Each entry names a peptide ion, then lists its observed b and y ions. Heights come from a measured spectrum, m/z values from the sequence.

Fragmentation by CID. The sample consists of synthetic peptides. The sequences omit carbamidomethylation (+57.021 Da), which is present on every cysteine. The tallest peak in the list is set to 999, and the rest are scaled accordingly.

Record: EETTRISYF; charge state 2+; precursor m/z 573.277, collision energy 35
166.086 [222] (y1)
259.092 [79] (b2)
329.150 [999] (y2)
343.187 [32] (y5^2+)
416.182 [317] (y3)
444.235 [127] (y7^2+)
490.738 [555] (b8^2+)
529.266 [349] (y4)
617.289 [206] (b5)
685.367 [174] (y5)
730.373 [254] (b6)
786.414 [127] (y6)
817.405 [365] (b7)
887.462 [270] (y7)
980.468 [365] (b8)

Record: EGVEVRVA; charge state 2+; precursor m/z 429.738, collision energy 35
187.071 [70] (b2)
189.123 [80] (y2)
286.140 [70] (b3)
287.171 [50] (y5^2+)
336.706 [120] (y6^2+)
345.224 [999] (y3)
385.214 [440] (b7^2+)
415.182 [60] (b4)
444.293 [559] (y4)
514.251 [20] (b5)
573.336 [290] (y5)
670.352 [10] (b6)
672.404 [30] (y6)
769.420 [10] (b7)

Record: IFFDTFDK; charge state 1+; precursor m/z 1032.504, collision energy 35
408.228 [80] (b3)
409.208 [240] (y3)
510.256 [839] (y4)
523.255 [200] (b4)
624.303 [460] (b5)
625.283 [569] (y5)
771.371 [320] (b6)
772.351 [999] (y6)
886.398 [629] (b7)
919.420 [320] (y7)

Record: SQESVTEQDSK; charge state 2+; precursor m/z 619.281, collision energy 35
216.098 [240] (b2)
234.145 [70] (y2)
345.140 [210] (b3)
349.172 [100] (y3)
432.173 [90] (b4)
477.230 [170] (y4)
511.735 [40] (y9^2+)
531.241 [210] (b5)
575.765 [40] (y10^2+)
606.273 [210] (y5)
632.289 [40] (b6)
707.321 [999] (y6)
761.331 [60] (b7)
806.389 [220] (y7)
889.390 [70] (b8)
893.421 [619] (y8)
1004.417 [210] (b9)
1022.464 [869] (y9)
1091.449 [50] (b10)